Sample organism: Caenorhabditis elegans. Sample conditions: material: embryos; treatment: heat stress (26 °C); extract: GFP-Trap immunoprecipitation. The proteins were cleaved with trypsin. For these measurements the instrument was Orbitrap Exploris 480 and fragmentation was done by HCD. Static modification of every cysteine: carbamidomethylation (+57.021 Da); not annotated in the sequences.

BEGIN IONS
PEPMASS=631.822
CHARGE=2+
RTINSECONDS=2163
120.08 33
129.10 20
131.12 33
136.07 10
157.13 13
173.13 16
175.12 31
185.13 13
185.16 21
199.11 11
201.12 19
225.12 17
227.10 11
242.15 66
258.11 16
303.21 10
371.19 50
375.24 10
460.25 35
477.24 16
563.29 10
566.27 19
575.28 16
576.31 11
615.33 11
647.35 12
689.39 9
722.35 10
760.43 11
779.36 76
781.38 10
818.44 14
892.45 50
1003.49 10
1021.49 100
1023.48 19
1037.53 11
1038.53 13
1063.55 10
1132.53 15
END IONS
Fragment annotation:
175.12	y1
460.25	y4
575.28	y5
722.35	y6
779.36	y7
892.45	y8
1021.49	y9
242.15	b2
371.19	b3
1003.49	y9-H2O
1132.53	y10-NH3
566.27	y10-H2O 2+
225.12	b2-NH3
258.11	int. QE
120.08	Imm-F
Match: IQEIGFDGVER
P(correct): 99%
Modified residues: none; Molecular formula: C55H87N15O19; Theoretical neutral mass: 1261.6303 Da; Intensity explained: 61%; Bond coverage: 7 of 10; Protein match: Mediator of RNA polymerase II transcription subunit 17 (mdt-17, Q9NAL4); Precursor neutral mass: 1261.629 Da